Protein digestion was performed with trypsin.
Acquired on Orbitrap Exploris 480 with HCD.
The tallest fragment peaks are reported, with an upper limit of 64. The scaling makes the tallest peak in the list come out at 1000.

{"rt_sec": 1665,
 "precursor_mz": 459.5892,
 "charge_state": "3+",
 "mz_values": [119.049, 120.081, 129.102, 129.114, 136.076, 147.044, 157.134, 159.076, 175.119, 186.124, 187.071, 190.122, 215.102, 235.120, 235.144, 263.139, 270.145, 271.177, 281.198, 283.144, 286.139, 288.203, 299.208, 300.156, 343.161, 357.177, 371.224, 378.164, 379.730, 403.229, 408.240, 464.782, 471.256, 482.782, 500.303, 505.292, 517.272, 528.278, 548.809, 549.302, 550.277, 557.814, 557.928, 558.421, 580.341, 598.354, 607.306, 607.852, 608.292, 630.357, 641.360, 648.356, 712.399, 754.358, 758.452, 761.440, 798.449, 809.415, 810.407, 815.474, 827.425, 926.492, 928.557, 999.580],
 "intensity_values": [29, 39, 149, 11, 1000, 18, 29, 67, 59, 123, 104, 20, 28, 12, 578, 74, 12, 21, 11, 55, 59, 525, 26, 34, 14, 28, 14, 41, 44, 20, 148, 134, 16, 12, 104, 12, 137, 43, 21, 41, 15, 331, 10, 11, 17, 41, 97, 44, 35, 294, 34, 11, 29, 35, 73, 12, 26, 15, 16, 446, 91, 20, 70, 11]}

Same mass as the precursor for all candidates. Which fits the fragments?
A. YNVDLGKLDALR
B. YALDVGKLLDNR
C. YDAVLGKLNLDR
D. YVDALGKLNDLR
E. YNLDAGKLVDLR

Select D (YVDALGKLNDLR).

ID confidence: very strong
Fragment annotation: 129.114 imm(R), 136.076 imm(Y), 159.076 int(DA-CO), 175.119 y1, 186.124 int(GK), 187.071 int(DA), 215.102 int(VD), 235.144 a2, 263.139 b2, 271.177 y2-NH3, 286.139 int(VDA), 288.203 y2, 299.208 int(LGK), 300.156 int(DAL), 343.161 int(LND), 357.177 int(DALG), 378.164 b3, 379.730 y6^2+, 403.229 y3, 408.240 y7^2+, 464.782 y8^2+, 471.256 int(KLND), 500.303 y9^2+, 517.272 y4, 548.809 y10-H2O^2+, 549.302 y10-NH3^2+, 557.814 y10^2+, 630.357 y5, 758.452 y6, 798.449 y7-NH3, 815.474 y7, 928.557 y8